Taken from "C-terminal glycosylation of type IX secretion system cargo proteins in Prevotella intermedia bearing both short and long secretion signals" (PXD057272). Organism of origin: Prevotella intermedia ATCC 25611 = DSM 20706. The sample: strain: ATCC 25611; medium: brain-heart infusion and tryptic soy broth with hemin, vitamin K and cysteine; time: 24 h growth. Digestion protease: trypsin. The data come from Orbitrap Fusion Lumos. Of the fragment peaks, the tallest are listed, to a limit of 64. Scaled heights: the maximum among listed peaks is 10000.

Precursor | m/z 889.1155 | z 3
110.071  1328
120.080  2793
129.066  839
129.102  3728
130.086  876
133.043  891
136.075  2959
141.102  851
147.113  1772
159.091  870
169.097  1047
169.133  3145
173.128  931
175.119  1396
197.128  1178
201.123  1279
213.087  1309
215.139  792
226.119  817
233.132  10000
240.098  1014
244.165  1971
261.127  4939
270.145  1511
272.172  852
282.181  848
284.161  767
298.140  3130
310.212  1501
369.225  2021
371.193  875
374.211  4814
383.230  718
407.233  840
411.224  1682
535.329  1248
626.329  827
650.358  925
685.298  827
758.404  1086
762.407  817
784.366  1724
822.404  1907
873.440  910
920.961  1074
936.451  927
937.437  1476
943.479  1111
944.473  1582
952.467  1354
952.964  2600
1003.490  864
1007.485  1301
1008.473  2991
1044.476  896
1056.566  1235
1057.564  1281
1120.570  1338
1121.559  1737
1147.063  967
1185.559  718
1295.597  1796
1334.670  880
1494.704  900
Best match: M[Oxidation]ILSSLTPAELC[Carbamidomethyl]NVIANGDDKM[Oxidation]LK
Conf.: 90%
Mods: oxidation on M1, carbamidomethylation on C12 and oxidation on M22
Chemical formula: C112H193N29O39S3
Calculated mass: 2664.3173 Da
Precursor mass error: +2.8 ppm
Share of listed intensity explained: 54%
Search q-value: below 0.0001
Protein: Holliday junction branch migration complex subunit RuvA (ruvA, A0A2M8M817)
Residues: 91-114
Taxon: Prevotella intermedia
Precursor neutral mass: 2664.325 Da
Residues the ladder does not order: M1-I2, S4-T7, P8-V14, G18-D19, M22-L23
Assigned peaks:
- y1, 147.113
- y3, 407.233
- y4, 535.329
- y5, 650.358
- y7, 822.404
- y8, 936.451
- y9, 1007.485
- y10, 1120.570
- y17++, 952.467
- b2, 261.127
- b3, 374.211
- b7, 762.407
- y1-H2O, 129.102
- y1-NH3, 130.086
- y7-CH4SO, 758.404
- y9-CH4SO, 943.479
- y10-CH4SO, 1056.566
- b2-CH4SO, 197.128
- b3-CH4SO, 310.212
- a2, 233.132
- internal TPA, 270.145
- internal PAE, 298.140
- internal LTPA, 383.230
- internal PAEL, 411.224
- internal PAELC[Carbamidomethyl]N, 685.298
- immonium C(cam), 133.043
- y17++ 13C, 952.964
- y10-CH4SO 13C, 1057.564